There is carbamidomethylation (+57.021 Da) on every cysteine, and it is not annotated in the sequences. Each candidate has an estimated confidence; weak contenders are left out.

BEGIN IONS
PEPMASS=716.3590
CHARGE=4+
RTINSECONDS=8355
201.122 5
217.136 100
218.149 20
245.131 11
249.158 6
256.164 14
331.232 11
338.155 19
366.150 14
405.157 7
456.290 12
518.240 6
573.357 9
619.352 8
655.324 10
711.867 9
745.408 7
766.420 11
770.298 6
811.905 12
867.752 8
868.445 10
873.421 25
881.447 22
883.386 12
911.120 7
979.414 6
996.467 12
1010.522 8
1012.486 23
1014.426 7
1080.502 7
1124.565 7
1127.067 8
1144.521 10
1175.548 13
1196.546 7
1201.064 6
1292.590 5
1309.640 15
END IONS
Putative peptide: MIGGNHPCFIIAEIGQNHQGDIEIAK (99%)
Modifications: only the fixed ones
Molecular formula: C124H196N36O38S2
Error: +4.1 ppm
Intensity explained: 60%
Backbone bonds with an ion: 14 of 25
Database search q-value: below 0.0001
Taxon: Sparus aurata
Peak assignments: y2 (218.149), y3 (331.232), y5 (573.357), y7 (745.408), y9 (1010.522), y10 (1124.565), y12 (1309.640), y12^2+ (655.324), y13^2+ (711.867), y15^2+ (811.905), y16^2+ (868.445), y20^2+ (1127.067), y24^3+ (873.421), y25^3+ (911.120), b2 (245.131), b9 (1014.426), y2-NH3 (201.122), a2 (217.136), internal GGNH (366.150), internal PCF (405.157), internal PCFI (518.240)

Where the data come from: This one is from Sparus aurata. The sample: material: skin mucus; treatment: repeated net-handling. For digestion, trypsin was used. The mass spectrometer was Q Exactive.